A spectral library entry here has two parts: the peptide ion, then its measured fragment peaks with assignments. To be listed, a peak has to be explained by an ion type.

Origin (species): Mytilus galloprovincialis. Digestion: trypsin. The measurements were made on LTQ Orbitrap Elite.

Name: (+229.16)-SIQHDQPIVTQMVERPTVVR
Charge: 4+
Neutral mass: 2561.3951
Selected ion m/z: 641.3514
| mass | RA | Ion |
| ---: | ---: | ---: |
| 110.070 | 77 | immonium H |
| 175.118 | 45 | y1 |
| 183.148 | 35 | internal PI-CO |
| 211.143 | 22 | internal PI |
| 230.169 | 52 | tag ion |
| 253.091 | 14 | internal HD |
| 317.200 | 25 | b1 |
| 402.289 | 15 | a2 |
| 430.283 | 43 | b2 |
| 530.346 | 17 | a3 |
| 558.341 | 100 | b3 |
| 571.352 | 19 | y5 |
| 695.402 | 19 | b4 |
| 810.424 | 65 | b5 |
| 938.481 | 28 | b6 |
| 1069.575 | 15 | y9-NH3 |
| 1298.679 | 16 | y11-NH3 |
| 1315.696 | 19 | y11 |
| 1397.750 | 14 | y12-NH3 |
| 1527.856 | 17 | y13 |
| 1624.911 | 50 | y14 |
ID confidence: 99%

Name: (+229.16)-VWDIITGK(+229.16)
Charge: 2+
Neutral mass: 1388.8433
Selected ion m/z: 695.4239
| mass | RA | Ion |
| ---: | ---: | ---: |
| 159.090 | 5 | immonium W |
| 230.168 | 100 | tag ion |
| 301.242 | 36 | a1 |
| 329.237 | 32 | b1 |
| 376.273 | 8 | y1 |
| 415.195 | 5 | internal WDI |
| 433.294 | 14 | y2 |
| 487.319 | 4 | a2 |
| 515.314 | 6 | b2 |
| 534.340 | 25 | y3 |
| 630.340 | 67 | b3 |
| 647.424 | 13 | y4 |
| 715.423 | 3 | a4 |
| 743.422 | 20 | b4 |
| 760.507 | 14 | y5 |
| 856.504 | 9 | b5 |
| 875.525 | 4 | y6 |
| 1061.608 | 11 | y7 |
ID confidence: 99%

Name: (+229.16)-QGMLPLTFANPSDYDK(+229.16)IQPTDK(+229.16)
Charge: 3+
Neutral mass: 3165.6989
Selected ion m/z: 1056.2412
| mass | RA | Ion |
| ---: | ---: | ---: |
| 120.081 | 14 | immonium F |
| 230.170 | 100 | tag ion |
| 294.181 | 7 | internal PLT-H2O |
| 312.192 | 9 | internal PLT |
| 330.235 | 15 | a1 |
| 358.229 | 22 | b1 |
| 376.276 | 40 | y1 |
| 415.251 | 27 | b2 |
| 491.304 | 7 | y2 |
| 518.295 | 26 | a3 |
| 546.291 | 79 | b3 |
| 631.380 | 23 | a4 |
| 659.375 | 87 | b4 |
| 689.402 | 55 | y4 |
| 800.433 | 11 | y5-NH3 |
| 817.459 | 11 | y5 |
| 869.507 | 10 | b6 |
| 970.555 | 8 | b7 |
| 1117.619 | 7 | b8 |
ID confidence: 99%

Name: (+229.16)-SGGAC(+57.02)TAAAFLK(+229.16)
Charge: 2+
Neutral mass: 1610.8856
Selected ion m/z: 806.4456
| mass | RA | Ion |
| ---: | ---: | ---: |
| 120.080 | 6 | immonium F |
| 230.168 | 100 | tag ion |
| 289.205 | 9 | a1 |
| 317.200 | 13 | b1 |
| 374.220 | 7 | b2 |
| 376.273 | 32 | y1 |
| 431.242 | 13 | b3 |
| 474.284 | 13 | a4 |
| 489.356 | 13 | y2 |
| 502.279 | 12 | b4 |
| 634.313 | 15 | a5 |
| 636.423 | 17 | y3 |
| 662.308 | 18 | b5 |
| 707.459 | 13 | y4 |
| 735.360 | 13 | a6 |
| 763.356 | 22 | b6 |
| 778.495 | 11 | y5 |
| 834.392 | 33 | b7 |
| 849.532 | 8 | y6 |
| 905.427 | 33 | b8 |
| 950.571 | 5 | y7 |
| 976.464 | 31 | b9 |
| 1123.533 | 17 | b10 |
ID confidence: 99%

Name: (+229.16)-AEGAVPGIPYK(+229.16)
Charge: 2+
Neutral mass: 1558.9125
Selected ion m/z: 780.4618
| mass | RA | Ion |
| ---: | ---: | ---: |
| 155.081 | 8 | internal PG |
| 230.169 | 62 | tag ion |
| 258.108 | 4 | internal EGA |
| 268.165 | 6 | internal AVP |
| 273.212 | 12 | a1 |
| 301.207 | 15 | b1 |
| 376.275 | 29 | y1 |
| 402.254 | 8 | a2 |
| 430.249 | 15 | b2 |
| 459.276 | 4 | a3 |
| 487.270 | 29 | b3 |
| 530.312 | 40 | a4 |
| 539.338 | 11 | y2 |
| 558.307 | 87 | b4 |
| 629.380 | 24 | a5 |
| 636.391 | 100 | y3 |
| 657.375 | 58 | b5 |
| 749.478 | 4 | y4 |
| 806.495 | 5 | y5 |
| 811.449 | 30 | b7 |
| 896.540 | 9 | a8 |
| 903.548 | 32 | y6 |
| 924.533 | 9 | b8 |
| 1559.922 | 6 | parent |
ID confidence: 99%